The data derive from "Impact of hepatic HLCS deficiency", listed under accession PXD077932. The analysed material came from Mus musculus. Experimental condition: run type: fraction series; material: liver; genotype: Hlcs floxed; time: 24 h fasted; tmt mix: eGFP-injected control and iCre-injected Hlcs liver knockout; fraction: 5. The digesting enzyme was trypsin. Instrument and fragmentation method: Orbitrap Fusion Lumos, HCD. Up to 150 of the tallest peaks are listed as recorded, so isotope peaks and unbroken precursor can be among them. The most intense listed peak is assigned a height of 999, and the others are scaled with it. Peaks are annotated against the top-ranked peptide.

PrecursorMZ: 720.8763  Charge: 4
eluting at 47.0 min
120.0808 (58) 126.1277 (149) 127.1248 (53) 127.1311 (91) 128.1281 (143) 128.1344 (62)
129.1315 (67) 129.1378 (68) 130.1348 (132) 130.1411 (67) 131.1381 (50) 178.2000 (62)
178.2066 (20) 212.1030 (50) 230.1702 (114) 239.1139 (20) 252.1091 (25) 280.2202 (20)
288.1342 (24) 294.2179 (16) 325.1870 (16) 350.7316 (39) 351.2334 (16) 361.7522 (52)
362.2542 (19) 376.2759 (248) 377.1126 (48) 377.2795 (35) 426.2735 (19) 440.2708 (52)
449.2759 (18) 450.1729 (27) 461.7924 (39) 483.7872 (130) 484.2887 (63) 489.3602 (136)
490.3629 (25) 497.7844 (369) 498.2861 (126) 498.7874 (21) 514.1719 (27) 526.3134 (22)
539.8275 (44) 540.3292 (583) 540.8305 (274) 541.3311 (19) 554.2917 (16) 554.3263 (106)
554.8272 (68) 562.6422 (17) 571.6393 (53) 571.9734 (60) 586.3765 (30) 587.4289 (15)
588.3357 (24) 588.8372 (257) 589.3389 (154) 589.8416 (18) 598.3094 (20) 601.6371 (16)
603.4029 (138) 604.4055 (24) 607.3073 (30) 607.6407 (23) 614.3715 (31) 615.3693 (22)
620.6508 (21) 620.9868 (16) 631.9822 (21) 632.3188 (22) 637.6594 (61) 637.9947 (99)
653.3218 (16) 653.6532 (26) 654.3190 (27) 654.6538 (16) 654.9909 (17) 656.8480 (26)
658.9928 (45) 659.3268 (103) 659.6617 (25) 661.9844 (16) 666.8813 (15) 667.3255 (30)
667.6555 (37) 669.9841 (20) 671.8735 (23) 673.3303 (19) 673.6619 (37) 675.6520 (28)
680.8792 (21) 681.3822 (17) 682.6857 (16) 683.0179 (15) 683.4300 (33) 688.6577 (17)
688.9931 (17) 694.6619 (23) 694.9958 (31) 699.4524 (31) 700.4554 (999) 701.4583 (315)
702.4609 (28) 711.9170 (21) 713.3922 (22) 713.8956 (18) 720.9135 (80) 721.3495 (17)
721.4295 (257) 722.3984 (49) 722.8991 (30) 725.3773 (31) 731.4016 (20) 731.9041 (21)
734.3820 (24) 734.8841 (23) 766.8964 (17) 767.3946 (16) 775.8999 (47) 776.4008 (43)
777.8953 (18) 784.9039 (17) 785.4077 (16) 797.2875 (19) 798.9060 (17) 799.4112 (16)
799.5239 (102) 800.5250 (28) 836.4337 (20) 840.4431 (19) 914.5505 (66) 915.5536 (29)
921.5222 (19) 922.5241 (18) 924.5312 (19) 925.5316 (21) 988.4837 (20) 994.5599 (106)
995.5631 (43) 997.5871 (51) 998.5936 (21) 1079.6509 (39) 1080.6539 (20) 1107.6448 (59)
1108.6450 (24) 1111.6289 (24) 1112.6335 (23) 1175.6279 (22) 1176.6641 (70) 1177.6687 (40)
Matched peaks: tag reporter at 126.1277; tag reporter at 127.1248; tag reporter at 127.1311; tag reporter at 128.1281; tag reporter at 128.1344; tag reporter at 129.1315; tag reporter at 129.1378; tag reporter at 130.1348; tag reporter at 130.1411; tag reporter at 131.1381; internal PN at 212.1030; tag ion at 230.1702; internal TH at 239.1139; internal HN at 252.1091; b1++ at 294.2179; internal PNI at 325.1870; y4++ at 350.7316; y4++ isotope at 351.2334; y1 at 376.2759; internal NM[Oxidation]D at 377.1126; y1 isotope at 377.2795; b3++ at 440.2708; y2 at 489.3602; y2 isotope at 490.3629; b4++ at 497.7844; b4++ isotope at 498.2861; b4++ 2nd isotope at 498.7874; internal HNM[Oxidation]D at 514.1719; b5++ at 554.3263; b5++ isotope at 554.8272; y3-NH3 at 586.3765; b1 at 587.4289; y3 at 603.4029; y3 isotope at 604.4055; b11+++ at 607.3073; b11+++ isotope at 607.6407; y9++ at 656.8480; y4-NH3 at 683.4300; b13+++ at 694.6619; b13+++ isotope at 694.9958; y4 at 700.4554; y4 isotope at 701.4583; y4 2nd isotope at 702.4609; b8-H2O++ at 725.3773; b8++ at 734.3820; b8++ isotope at 734.8841; b9-H2O++ at 775.8999; b9-H2O++ isotope at 776.4008; b9++ at 784.9039; b9++ isotope at 785.4077; y12-NH3++ at 798.9060; y12-NH3++ isotope at 799.4112; y5 at 799.5239; y5 isotope at 800.5250; y6 at 914.5505; y6 isotope at 915.5536; b4 at 994.5599; b4 isotope at 995.5631; y7-CH4SO at 997.5871; y7-CH4SO isotope at 998.5936; a5 at 1079.6509; a5 isotope at 1080.6539; b5 at 1107.6448; b5 isotope at 1108.6450; y8-CH4SO at 1111.6289; y8-CH4SO isotope at 1112.6335; y8 at 1175.6279
Best hit: [TMT6plex]-K[TMT6plex]YEDIC[Carbamidomethyl]P[Oxidation]STHNM[Oxidation]DVPNIK[TMT6plex] 70%
Precursor neutral mass: 2879.476 Da